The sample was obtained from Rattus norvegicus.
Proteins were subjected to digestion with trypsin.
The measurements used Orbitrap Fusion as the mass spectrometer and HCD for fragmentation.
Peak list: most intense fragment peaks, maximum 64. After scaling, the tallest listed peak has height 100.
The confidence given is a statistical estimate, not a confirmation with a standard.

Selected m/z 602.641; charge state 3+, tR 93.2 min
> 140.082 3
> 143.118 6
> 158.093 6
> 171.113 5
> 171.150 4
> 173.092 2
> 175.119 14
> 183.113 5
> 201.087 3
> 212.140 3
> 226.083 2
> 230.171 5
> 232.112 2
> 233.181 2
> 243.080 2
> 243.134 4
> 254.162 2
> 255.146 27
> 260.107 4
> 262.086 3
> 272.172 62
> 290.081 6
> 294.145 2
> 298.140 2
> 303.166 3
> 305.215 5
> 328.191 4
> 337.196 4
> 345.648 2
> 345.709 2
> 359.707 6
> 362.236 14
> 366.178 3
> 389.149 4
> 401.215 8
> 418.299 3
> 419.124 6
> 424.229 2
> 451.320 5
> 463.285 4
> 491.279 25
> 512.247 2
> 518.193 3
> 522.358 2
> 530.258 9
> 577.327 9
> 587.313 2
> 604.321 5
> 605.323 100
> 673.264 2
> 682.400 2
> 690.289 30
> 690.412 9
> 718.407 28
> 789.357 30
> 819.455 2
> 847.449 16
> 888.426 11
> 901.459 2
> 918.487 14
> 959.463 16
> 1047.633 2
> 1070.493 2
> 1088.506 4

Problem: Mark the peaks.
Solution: y1 +R = 175.119; y2 +P = 272.172; y3 +E = 401.215; y4 +E = 530.258; y5 +C[+57.0215] = 690.289; y5(2+) = 345.648; y6 +V = 789.357; y7 +V = 888.426; y8 +A = 959.463; y9 +E = 1088.506; b1 +[+304.2071]-G = 362.236; b2 +E = 491.279; b3 +N = 605.323; b4 +L = 718.407; b5 +E = 847.449; b6 +A = 918.487; y1-NH3 = 158.093; y2-H2O = 254.162; y2-NH3 = 255.146; y4-H2O = 512.247; y5-NH3 = 673.264; y9-H2O = 1070.493; b3-H2O = 587.313; b6-NH3 = 901.459; a2 = 463.285; a3 = 577.327; a4 = 690.412; a5 = 819.455; int AV-CO = 143.118; int AV = 171.113; int EA-CO = 173.092; int EA = 201.087; int VC[+57.0215]-CO = 232.112; int LE = 243.134; int VC[+57.0215] = 260.107; int C[+57.0215]E-CO = 262.086; int C[+57.0215]E = 290.081; int VC[+57.0215]E = 389.149; int C[+57.0215]EE = 419.124; int VC[+57.0215]EE = 518.193; whole tag = 305.215

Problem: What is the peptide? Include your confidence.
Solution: [+304.2071]-GENLEAVVC[+57.0215]EEPR
Assignment confidence: firm

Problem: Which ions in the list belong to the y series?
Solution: y1, y2, y3, y4, y5, y6, y7, y8 and y9.